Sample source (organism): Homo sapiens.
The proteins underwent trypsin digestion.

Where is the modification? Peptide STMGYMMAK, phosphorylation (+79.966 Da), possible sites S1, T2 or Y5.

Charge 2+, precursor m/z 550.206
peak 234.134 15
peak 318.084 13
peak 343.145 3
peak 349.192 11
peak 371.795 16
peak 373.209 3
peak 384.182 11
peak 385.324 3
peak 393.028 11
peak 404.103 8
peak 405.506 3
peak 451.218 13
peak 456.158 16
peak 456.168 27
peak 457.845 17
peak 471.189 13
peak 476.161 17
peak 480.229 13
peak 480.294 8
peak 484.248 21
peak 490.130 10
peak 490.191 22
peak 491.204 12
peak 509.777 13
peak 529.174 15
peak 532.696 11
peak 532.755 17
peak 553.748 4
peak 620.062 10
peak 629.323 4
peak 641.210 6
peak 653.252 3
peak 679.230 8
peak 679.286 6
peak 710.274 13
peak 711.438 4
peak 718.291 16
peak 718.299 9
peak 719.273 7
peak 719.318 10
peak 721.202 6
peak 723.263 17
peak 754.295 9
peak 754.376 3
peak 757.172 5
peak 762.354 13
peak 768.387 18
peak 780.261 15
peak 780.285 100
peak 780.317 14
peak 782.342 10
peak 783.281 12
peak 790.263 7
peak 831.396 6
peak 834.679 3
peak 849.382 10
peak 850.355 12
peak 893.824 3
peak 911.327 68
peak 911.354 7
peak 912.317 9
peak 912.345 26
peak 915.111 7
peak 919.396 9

A fit to y7 2+ at 456.168, y6 at 780.285 and y7 at 911.327 is obtained with Y5 and not with T2. The fragment evidence, y7 2+ at 456.168, y6 at 780.285 and y7 at 911.327, agrees with Y5 but not with S1. The modification is assigned to Y5: STMGY[Phospho]MMAK.

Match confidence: high, 99%
Fragment ions:
349.19,y3
480.23,y4
723.26,y5
780.29,y6
911.33,y7
456.17,y7 2+